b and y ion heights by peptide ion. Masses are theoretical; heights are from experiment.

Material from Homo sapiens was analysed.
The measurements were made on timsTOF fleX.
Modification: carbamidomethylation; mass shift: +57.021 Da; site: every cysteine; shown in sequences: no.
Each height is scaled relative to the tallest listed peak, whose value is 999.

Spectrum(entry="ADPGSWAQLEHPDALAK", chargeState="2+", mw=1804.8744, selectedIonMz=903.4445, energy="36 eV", data=[(218.150, 589, "y2"), (341.146, 999, "b4"), (402.271, 430, "y4"), (614.351, 310, "y6"), (685.294, 500, "b7"), (751.410, 430, "y7"), (813.353, 519, "b8"), (880.452, 809, "y8"), (993.536, 210, "y9"), (1055.479, 559, "b10"), (1121.595, 200, "y10")])

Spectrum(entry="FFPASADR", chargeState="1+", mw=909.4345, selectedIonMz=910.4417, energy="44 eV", data=[(295.144, 999, "b2"), (392.197, 677, "b3"), (463.234, 395, "b4"), (616.305, 520, "y6"), (621.303, 468, "b6")])

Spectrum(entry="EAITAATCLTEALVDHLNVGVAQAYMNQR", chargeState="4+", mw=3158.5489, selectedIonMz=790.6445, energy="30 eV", data=[(314.171, 587, "b3"), (415.219, 552, "b4"), (417.220, 579, "y3"), (455.714, 710, "y7++"), (486.256, 657, "b5"), (491.232, 806, "y8++"), (548.261, 324, "y4"), (557.293, 280, "b6"), (658.341, 631, "b7"), (711.324, 701, "y5"), (782.361, 587, "y6"), (818.371, 552, "b8"), (905.456, 394, "b17++"), (910.420, 999, "y7"), (931.455, 456, "b9"), (962.478, 543, "b18++"), (964.494, 710, "y17++"), (981.457, 403, "y8"), (1000.013, 570, "y18++"), (1012.012, 570, "b19++"), (1032.503, 324, "b10"), (1040.523, 447, "b20++"), (1064.534, 543, "y19++"), (1090.057, 315, "b21++"), (1125.575, 438, "b22++"), (1137.547, 482, "y10"), (1225.123, 727, "b24++"), (1232.583, 210, "b12"), (1337.657, 666, "y24++"), (1350.658, 868, "y12"), (1423.700, 508, "y26++"), (1559.762, 631, "b15")])

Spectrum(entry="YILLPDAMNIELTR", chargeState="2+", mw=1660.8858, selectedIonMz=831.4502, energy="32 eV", data=[(277.155, 566, "b2"), (389.251, 676, "y3"), (390.239, 602, "b3"), (503.323, 610, "b4"), (600.376, 999, "b5"), (631.377, 264, "y5"), (745.420, 661, "y6"), (876.461, 301, "y7"), (947.498, 426, "y8"), (1062.525, 411, "y9"), (1159.578, 433, "y10"), (1273.650, 66, "b11"), (1386.734, 360, "b12")])

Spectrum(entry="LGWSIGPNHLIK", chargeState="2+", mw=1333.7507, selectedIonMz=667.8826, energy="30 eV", data=[(357.192, 999, "b3"), (444.224, 637, "b4"), (510.340, 400, "y4"), (614.330, 812, "b6"), (721.436, 437, "y6"), (778.457, 500, "y7"), (891.541, 799, "y8"), (962.484, 537, "b9"), (978.573, 312, "y9")])

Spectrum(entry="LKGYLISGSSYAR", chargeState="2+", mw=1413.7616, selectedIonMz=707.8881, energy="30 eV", data=[(462.271, 999, "b4"), (575.355, 971, "b5"), (688.439, 267, "b6"), (727.337, 943, "y7"), (840.421, 450, "y8"), (953.505, 492, "y9"), (1173.590, 774, "y11")])

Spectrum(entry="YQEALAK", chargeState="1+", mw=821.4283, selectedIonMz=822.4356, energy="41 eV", data=[(421.172, 961, "b3"), (492.209, 112, "b4"), (531.314, 999, "y5"), (605.293, 774, "b5"), (659.372, 749, "y6"), (676.330, 837, "b6")])